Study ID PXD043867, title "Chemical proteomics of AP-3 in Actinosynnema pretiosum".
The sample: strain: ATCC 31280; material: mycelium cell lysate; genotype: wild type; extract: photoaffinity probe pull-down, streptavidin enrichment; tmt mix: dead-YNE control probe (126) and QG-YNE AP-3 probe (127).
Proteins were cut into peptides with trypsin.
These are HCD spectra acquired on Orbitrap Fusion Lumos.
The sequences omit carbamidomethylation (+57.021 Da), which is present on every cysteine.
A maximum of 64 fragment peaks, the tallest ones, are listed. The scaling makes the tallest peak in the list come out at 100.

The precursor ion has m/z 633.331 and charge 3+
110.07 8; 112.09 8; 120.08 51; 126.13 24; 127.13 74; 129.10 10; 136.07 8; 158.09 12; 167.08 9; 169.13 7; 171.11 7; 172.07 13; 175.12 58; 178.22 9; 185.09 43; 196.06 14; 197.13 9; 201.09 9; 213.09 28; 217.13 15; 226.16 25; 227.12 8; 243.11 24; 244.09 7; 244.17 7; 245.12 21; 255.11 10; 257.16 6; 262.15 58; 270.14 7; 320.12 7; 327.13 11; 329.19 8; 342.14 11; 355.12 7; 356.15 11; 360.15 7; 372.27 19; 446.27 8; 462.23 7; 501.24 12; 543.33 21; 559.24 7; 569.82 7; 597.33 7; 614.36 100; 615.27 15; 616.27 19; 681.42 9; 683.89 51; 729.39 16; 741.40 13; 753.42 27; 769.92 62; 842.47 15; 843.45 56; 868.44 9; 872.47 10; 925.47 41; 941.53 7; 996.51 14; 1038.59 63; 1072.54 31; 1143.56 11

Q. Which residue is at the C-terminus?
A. Arginine [R].

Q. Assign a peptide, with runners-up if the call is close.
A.
#1 DPFGDATRPVLDAPTAVR, 99%

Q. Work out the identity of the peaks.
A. 614.36 = y6, 1038.59 = y10, 769.92 = y15(2+), 175.12 = y1, 843.45 = y16(2+), 120.08 = immonium F, 683.89 = y13(2+), 185.09 = a2, 213.09 = b2, 543.33 = y5, 729.39 = y7, 842.47 = y8, 741.40 = y14(2+), 158.09 = y1-NH3, 342.14 = b3-H2O, 197.13 = internal PV, 112.09 = immonium R-NH3, 446.27 = y4, 169.13 = internal PV-CO, 597.33 = y6-NH3, 941.53 = y9, 270.14 = internal APT, 244.09 = internal GDA, 320.12 = internal FGD, 360.15 = b3, 171.11 = internal AV, 257.16 = y2-NH3

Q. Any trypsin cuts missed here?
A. Missed cleavages: none.

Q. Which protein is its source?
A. Xylose isomerase (xylA, A0AA45LBJ1), residues 17 to 34.

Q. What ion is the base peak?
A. The ion y6 accounts for m/z 614.36: the last 6 residues (APTAVR), charge 1+.